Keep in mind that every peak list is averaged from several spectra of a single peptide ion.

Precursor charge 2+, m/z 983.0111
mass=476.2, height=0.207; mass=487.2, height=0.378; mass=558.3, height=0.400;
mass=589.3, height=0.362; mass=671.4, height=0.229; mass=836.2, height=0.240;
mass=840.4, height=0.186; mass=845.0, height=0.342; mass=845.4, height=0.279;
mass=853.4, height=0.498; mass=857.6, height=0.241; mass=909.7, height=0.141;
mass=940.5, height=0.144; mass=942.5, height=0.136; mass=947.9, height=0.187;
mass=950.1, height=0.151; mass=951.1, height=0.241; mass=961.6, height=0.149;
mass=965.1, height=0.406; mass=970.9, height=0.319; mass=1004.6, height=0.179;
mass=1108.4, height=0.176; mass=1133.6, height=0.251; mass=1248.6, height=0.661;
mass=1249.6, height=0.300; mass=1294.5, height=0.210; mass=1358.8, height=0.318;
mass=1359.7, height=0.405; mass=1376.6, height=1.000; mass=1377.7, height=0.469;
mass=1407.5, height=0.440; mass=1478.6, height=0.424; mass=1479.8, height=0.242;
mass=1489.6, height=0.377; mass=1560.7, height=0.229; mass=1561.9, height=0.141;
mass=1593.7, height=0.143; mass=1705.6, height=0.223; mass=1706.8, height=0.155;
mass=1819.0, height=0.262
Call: YIQAIQDEM(ox)WLANLLK
Confidence: very strong
PTMs: oxidation on M9
Share of listed intensity explained: 65%
Source protein: Protein lsb5 (lsb5, P87308)
Location: 216-231
Protein's organism: Schizosaccharomyces pombe
Identified fragments:
mass=476.2, height=0.207 "b4"; mass=487.2, height=0.378 "y4"; mass=558.3, height=0.400 "y5";
mass=589.3, height=0.362 "b5"; mass=671.4, height=0.229 "y6"; mass=836.2, height=0.240 "n/a";
mass=840.4, height=0.186 "y7-NH3"; mass=845.0, height=0.342 "y14^2+"; mass=845.4, height=0.279 "n/a";
mass=853.4, height=0.498 "n/a"; mass=857.6, height=0.241 "y7"; mass=909.7, height=0.141 "n/a";
mass=940.5, height=0.144 "n/a"; mass=942.5, height=0.136 "n/a"; mass=947.9, height=0.187 "n/a";
mass=950.1, height=0.151 "n/a"; mass=951.1, height=0.241 "n/a"; mass=961.6, height=0.149 "b8";
mass=965.1, height=0.406 "n/a"; mass=970.9, height=0.319 "n/a"; mass=1004.6, height=0.179 "y8";
mass=1108.4, height=0.176 "b9"; mass=1133.6, height=0.251 "y9"; mass=1248.6, height=0.661 "y10";
mass=1249.6, height=0.300 "y10 isotope"; mass=1294.5, height=0.210 "b10"; mass=1358.8, height=0.318 "n/a";
mass=1359.7, height=0.405 "n/a"; mass=1376.6, height=1.000 "y11"; mass=1377.7, height=0.469 "y11 isotope";
mass=1407.5, height=0.440 "b11"; mass=1478.6, height=0.424 "b12"; mass=1479.8, height=0.242 "n/a";
mass=1489.6, height=0.377 "y12"; mass=1560.7, height=0.229 "y13"; mass=1561.9, height=0.141 "n/a";
mass=1593.7, height=0.143 "n/a"; mass=1705.6, height=0.223 "b14"; mass=1706.8, height=0.155 "n/a";
mass=1819.0, height=0.262 "b15"

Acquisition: The sample was prepared from Schizosaccharomyces pombe. The spectra were recorded with CID fragmentation. Fragment masses are of low resolution, good to about 0.5 m/z.